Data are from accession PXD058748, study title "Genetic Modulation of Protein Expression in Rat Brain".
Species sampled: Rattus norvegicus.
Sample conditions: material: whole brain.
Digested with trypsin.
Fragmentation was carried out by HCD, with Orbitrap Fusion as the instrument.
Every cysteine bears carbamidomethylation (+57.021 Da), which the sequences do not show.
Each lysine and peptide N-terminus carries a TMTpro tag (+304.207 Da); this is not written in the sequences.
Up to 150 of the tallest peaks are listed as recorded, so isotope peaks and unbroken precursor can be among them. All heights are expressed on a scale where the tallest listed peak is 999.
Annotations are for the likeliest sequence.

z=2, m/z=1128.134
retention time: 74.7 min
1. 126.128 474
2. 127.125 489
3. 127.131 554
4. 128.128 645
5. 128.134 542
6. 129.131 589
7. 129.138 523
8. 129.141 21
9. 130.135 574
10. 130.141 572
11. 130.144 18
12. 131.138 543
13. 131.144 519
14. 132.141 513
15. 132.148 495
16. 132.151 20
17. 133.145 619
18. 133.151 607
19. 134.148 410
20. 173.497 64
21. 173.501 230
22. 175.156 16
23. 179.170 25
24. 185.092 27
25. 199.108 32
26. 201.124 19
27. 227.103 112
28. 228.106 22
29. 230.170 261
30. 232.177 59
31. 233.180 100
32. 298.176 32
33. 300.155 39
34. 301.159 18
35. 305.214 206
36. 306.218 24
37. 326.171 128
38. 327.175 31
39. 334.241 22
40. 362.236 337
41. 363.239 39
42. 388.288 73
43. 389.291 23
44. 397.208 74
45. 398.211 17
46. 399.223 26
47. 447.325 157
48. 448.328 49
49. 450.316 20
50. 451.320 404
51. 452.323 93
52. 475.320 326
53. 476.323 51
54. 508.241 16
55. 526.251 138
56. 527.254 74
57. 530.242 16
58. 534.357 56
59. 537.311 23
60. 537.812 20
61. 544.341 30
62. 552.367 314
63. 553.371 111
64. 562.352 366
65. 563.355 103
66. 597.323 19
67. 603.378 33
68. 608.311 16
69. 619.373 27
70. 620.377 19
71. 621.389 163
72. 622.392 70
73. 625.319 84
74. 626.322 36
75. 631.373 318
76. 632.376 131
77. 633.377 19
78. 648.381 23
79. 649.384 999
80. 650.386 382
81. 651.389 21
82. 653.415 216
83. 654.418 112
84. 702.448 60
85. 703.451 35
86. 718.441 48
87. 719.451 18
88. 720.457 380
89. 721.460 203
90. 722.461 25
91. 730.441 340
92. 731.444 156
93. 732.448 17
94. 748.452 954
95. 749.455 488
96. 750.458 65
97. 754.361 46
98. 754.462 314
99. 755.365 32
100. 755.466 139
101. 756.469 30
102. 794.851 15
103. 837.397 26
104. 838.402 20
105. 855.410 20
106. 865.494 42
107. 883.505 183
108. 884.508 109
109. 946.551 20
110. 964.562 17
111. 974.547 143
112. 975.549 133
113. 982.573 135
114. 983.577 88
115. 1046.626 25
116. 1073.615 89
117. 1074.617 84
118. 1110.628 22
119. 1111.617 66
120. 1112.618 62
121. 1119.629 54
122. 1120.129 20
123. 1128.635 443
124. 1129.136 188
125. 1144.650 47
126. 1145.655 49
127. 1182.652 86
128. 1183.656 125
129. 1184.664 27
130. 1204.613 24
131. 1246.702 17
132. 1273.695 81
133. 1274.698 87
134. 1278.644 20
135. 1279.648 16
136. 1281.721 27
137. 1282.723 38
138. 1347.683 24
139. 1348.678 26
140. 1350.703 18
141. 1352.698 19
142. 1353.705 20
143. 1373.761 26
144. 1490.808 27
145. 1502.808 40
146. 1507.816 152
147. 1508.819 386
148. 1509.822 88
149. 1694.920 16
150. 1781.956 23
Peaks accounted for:
451.320  y1 +K
552.367  y2 +T
653.415  y3 +T
754.462  y4 +T
883.505  y5 +E
982.573  y6 +V
1111.617  y7 +E
1182.652  y8 +A
1281.721  y9 +V
1507.816  y11 +PE
362.236  b1 +G
475.320  b2 +L
562.352  b3 +S
649.384  b4 +S
748.452  b5 +V
974.547  b7 +PE
1073.615  b8 +V
1144.650  b9 +A
1273.695  b10 +E
865.494  y5-H2O
964.562  y6-H2O
544.341  b3-H2O
631.373  b4-H2O
730.441  b5-H2O
334.241  a1
447.325  a2
534.357  a3
621.389  a4
720.457  a5
946.551  a7
1119.629  prec-NH3++
199.108  internal PE-CO
201.124  internal LS
227.103  internal PE
300.155  internal EVA
326.171  internal VPE
397.208  internal PEVA
399.223  internal VAEV
526.251  internal PEVAE
625.319  internal PEVAEV
305.214  cleaved tag
126.128  tag reporter
127.125  tag reporter
127.131  tag reporter
128.128  tag reporter
128.134  tag reporter
129.131  tag reporter
129.138  tag reporter
129.141  tag reporter
130.135  tag reporter
130.141  tag reporter
130.144  tag reporter
131.138  tag reporter
131.144  tag reporter
132.141  tag reporter
132.148  tag reporter
132.151  tag reporter
133.145  tag reporter
133.151  tag reporter
134.148  tag reporter
228.106  internal PE 13C
301.159  internal EVA 13C
306.218  cleaved tag 13C
327.175  internal VPE 13C
363.239  b1 13C
398.211  internal PEVA 13C
448.328  a2 13C
452.323  y1 13C
476.323  b2 13C
527.254  internal PEVAE 13C
553.371  y2 13C
563.355  b3 13C
622.392  a4 13C
626.322  internal PEVAEV 13C
632.376  b4-H2O 13C
633.377  b4-H2O 13C2
650.386  b4 13C
651.389  b4 13C2
654.418  y3 13C
721.460  a5 13C
722.461  a5 13C2
731.444  b5-H2O 13C
732.448  b5-H2O 13C2
749.455  b5 13C
750.458  b5 13C2
755.466  y4 13C
756.469  y4 13C2
884.508  y5 13C
975.549  b7 13C
983.577  y6 13C
1074.617  b8 13C
1112.618  y7 13C
1120.129  prec-NH3++ 13C
1145.655  b9 13C
1183.656  y8 13C
1184.664  y8 13C2
1274.698  b10 13C
1282.723  y9 13C
Candidate: GLSSVPEVAEVETTTK (firm)
Mods: only the fixed ones; Share of listed intensity explained: 87%; Backbone bonds with an ion: 14 of 15; Protein match: Microtubule-associated protein 2 (Map2, P15146); Residues: 1021-1036; Order not fixed by the main ion series: P6-E7